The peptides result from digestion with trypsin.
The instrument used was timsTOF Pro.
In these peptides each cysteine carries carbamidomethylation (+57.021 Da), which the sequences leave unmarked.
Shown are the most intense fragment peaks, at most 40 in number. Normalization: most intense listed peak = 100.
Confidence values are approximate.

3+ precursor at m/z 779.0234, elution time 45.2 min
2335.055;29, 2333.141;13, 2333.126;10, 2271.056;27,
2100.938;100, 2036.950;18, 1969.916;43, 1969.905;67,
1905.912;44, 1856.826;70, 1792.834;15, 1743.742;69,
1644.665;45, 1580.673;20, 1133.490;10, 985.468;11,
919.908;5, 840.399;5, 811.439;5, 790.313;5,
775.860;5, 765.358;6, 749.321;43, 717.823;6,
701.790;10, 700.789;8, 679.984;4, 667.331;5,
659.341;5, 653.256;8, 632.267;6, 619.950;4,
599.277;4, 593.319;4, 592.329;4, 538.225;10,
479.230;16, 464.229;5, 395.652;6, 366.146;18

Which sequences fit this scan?
AYMLLVM(ox)PHEGSSLHDM(ox)ESR (prob. 0.99)

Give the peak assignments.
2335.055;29 p, 2333.141;13 ?, 2333.126;10 ?, 2271.056;27 ?,
2100.938;100 y18, 2036.950;18 y18-CH4SO, 1969.916;43 y17, 1969.905;67 ?,
1905.912;44 y17-CH4SO, 1856.826;70 y16, 1792.834;15 y16-CH4SO, 1743.742;69 y15,
1644.665;45 y14, 1580.673;20 y14-CH4SO, 1133.490;10 ?, 985.468;11 y17^2,
919.908;5 y16-H2O^2, 840.399;5 ?, 811.439;5 ?, 790.313;5 y6,
775.860;5 ?, 765.358;6 ?, 749.321;43 y13^2, 717.823;6 ?,
701.790;10 ?, 700.789;8 y12^2, 679.984;4 ?, 667.331;5 ?,
659.341;5 ?, 653.256;8 y5, 632.267;6 y11^2, 619.950;4 ?,
599.277;4 ?, 593.319;4 ?, 592.329;4 ?, 538.225;10 y4,
479.230;16 b4, 464.229;5 ?, 395.652;6 ?, 366.146;18 b3

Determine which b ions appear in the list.
b3 and b4.

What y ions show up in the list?
y4, y5, y6, y11, y12, y13, y14, y15, y16, y17 and y18.

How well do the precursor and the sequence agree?
That is an error of +1.8 ppm, since the calculated m/z is 779.0220.